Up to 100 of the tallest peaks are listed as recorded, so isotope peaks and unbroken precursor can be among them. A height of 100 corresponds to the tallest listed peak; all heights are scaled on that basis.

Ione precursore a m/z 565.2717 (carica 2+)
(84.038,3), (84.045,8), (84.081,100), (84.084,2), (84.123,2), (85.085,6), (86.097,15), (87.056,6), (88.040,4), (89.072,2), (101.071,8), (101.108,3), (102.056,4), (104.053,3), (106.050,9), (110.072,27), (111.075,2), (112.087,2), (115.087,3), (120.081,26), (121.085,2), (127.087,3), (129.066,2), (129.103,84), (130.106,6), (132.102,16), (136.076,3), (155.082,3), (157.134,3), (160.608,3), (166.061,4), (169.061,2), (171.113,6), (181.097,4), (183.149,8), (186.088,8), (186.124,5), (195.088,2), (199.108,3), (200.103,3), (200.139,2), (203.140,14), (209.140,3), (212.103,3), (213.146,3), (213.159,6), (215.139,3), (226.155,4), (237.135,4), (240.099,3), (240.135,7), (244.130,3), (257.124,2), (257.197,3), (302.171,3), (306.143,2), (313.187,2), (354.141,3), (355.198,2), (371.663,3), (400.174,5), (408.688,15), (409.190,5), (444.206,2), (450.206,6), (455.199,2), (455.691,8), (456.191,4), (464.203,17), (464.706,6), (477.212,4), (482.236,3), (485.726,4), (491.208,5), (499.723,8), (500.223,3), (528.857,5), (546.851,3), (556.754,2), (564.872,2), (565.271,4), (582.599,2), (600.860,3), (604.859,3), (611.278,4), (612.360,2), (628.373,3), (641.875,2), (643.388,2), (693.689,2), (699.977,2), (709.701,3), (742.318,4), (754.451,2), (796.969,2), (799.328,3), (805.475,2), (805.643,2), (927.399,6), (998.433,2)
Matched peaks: 132.10 [y1 +L]; 203.14 [y2 +A]; 482.24 [b4]; 611.28 [b5 +E]; 306.14 [b5²⁺]; 742.32 [b6 +M]; 371.66 [b6²⁺]; 400.17 [b7²⁺ +G]; 927.40 [b8 +Q]; 464.20 [b8²⁺]; 998.43 [b9 +A]; 499.72 [b9²⁺]; 313.19 [y3-H2O]; 240.14 [b2-H2O]; 455.20 [b8-H2O²⁺]; 455.69 [b8-NH3²⁺]; 491.21 [b9-NH3²⁺]; 101.11 [a1]; 556.75 [precursor-NH3²⁺]; 565.27 [precursor²⁺]; 257.12 [int(GQA)]; 354.14 [int(ESH)]; 84.05 [immonium E-H2O]; 84.08 [immonium K-NH3]; 86.10 [immonium L/I]; 101.07 [immonium Q]; 102.06 [immonium E]; 104.05 [immonium M]; 110.07 [immonium H]; 85.09 [immonium K-NH3 13C]; 111.08 [immonium H 13C]; 456.19 [b8-NH3²⁺ 13C]; 464.71 [b8²⁺ 13C]; 500.22 [b9²⁺ 13C]
Candidate peptides:
* KESHEMGQAL (firm, 99%)
Modifications: none
Molecular formula: C46H76N14O17S
Monoisotopic mass: 1128.5234 Da
Mass error: +4.9 ppm
Explained intensity: 48%
Backbone bonds with an ion: 6 of 9
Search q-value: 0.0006
Source protein: Sperm-associated antigen 5 (SPAG5, Q96R06)
Protein positions: 488-497
Observed mass: 1128.529 Da
Order taken from the database: K1-H4

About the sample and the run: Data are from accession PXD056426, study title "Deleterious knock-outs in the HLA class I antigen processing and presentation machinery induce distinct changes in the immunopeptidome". The sample was taken from Homo sapiens. Recorded for this sample: strain: HAP1; material: cultured cells; extract: HLA class I immunopeptides (W6/32 immunoprecipitation). Sample preparation did not include digestion with a protease. The instrument was Q Exactive HF, and the fragmentation method was HCD.